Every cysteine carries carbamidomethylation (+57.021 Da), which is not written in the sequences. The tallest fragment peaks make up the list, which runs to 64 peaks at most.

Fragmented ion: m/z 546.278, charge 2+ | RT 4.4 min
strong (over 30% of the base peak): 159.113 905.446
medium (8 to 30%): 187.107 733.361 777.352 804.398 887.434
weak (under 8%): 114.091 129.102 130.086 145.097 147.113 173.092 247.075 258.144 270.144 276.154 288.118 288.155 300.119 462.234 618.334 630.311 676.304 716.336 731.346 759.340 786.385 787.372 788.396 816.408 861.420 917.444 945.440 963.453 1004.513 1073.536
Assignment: SVTADRWEK (secure, 99%)
Bonds covered: 8 of 8 | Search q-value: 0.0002 | Observed mass: 1090.541 Da
Fragment annotation:
- 905.446: y7
- 159.113: a2
- 804.398: y6
- 187.107: b2
- 887.434: y7-H2O
- 733.361: y5
- 945.440: b8
- 618.334: y4
- 147.113: y1
- 1004.513: y8
- 130.086: y1-NH3
- 917.444: a8
- 288.155: b3
- 129.102: y1-H2O
- 270.144: b3-H2O
- 258.144: y2-H2O
- 716.336: y5-NH3
- 786.385: y6-H2O
- 462.234: y3
- 288.118: int TAD
- 145.097: int TA-CO
- 173.092: int TA
- 787.372: y6-NH3
- 276.154: y2

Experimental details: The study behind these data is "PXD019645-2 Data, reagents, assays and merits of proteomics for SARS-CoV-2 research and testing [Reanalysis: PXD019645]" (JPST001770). The study provides deep-scale proteomes of cell lines used in SARS-CoV-2 research (Calu-3, Caco-2, ACE2-transfected A549 and Vero E6) and follows proteome changes in Vero E6 cells on viral infection. It also builds spectral libraries for DIA and PRM assays of SARS-CoV-2 proteins. Proteolysis was carried out with trypsin. The experiment used Orbitrap Fusion Lumos as its mass spectrometer.